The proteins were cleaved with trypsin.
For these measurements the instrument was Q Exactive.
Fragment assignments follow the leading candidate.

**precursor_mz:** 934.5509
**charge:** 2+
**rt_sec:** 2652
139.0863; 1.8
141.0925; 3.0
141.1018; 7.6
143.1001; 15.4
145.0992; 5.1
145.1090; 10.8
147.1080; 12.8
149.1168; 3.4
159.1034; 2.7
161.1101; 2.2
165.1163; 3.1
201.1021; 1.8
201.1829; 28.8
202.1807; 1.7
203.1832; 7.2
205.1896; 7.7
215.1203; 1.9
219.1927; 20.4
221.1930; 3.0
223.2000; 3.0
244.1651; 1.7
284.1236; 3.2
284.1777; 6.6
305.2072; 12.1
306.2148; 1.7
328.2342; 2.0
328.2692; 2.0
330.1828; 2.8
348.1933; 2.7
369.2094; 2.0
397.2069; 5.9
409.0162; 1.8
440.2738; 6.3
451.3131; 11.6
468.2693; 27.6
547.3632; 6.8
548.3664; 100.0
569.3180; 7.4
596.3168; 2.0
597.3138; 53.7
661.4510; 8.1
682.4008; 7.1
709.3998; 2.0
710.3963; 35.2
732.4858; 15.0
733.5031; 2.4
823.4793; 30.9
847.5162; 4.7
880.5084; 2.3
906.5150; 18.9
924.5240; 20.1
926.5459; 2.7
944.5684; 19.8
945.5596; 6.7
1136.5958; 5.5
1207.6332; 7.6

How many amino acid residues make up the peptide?
The peptide has 11 residues.

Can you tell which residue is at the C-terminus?
Lysine, i.e. K.

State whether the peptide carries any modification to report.
Yes, the peptide is modified: an iTRAQ 8-plex tag on the N-terminus, deamidation on N7 and an iTRAQ 8-plex tag on K11.

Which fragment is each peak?
ion	m/z
y1	451.3131
y2	548.3664
y3	661.4510
y4	732.4858
y5	847.5162
y6	944.5684
b1	468.2693
b2	597.3138
b3	710.3963
b4	823.4793
b5	924.5240
b7	1136.5958
b8	1207.6332
b5-H2O	906.5150
a1	440.2738
a2	569.3180
a3	682.4008
int PN(+0.98)A	284.1236
int PN(+0.98)AI	397.2069
intact tag	305.2072

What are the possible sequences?
(+304.21)-YEILTPN(+0.98)AIPK(+304.21) (99%)

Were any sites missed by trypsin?
No site was missed.